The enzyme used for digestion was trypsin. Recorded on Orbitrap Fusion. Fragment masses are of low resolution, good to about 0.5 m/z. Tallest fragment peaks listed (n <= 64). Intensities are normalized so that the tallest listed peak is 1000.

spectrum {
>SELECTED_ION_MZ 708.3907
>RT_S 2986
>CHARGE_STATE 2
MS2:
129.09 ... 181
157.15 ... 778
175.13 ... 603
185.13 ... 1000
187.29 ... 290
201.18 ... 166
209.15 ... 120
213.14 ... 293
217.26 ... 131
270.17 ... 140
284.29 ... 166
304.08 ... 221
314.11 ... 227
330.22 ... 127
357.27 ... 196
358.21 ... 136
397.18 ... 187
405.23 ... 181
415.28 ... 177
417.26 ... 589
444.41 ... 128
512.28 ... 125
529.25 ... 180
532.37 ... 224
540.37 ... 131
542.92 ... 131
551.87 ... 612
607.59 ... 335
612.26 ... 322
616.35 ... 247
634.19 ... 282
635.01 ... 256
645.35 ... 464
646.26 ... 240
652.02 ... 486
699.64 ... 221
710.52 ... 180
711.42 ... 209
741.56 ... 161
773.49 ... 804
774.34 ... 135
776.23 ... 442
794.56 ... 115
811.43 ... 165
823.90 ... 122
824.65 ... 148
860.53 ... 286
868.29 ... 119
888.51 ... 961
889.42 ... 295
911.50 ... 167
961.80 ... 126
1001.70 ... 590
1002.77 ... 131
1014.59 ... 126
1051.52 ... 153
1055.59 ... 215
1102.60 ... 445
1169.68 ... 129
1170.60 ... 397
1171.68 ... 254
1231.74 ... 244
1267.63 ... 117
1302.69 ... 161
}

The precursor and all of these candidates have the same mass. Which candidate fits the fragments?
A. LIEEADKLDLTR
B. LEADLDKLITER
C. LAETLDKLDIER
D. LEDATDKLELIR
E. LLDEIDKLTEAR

The peptide is LAETLDKLDIER (C).

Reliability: 0.99
Identified fragments: a2 or y1-18 157.15 | y1 175.13 | b2 185.13 | y2 304.08 | b3 314.11 | b4-18 397.18 | b4 415.28 | y3 417.26 | y4 532.37 | y9(2+) 551.87 | y10(2+) 616.35 | y5 645.35 | y5 M+1 646.26 | y11(2+) 652.02 | precursor-18(2+) 699.64 | y6 773.49 | y6 M+1 774.34 | y7 888.51 | y7 M+1 889.42 | y8 1001.70 | y8 M+1 1002.77 | y9 1102.60 | y10 1231.74 | y11 1302.69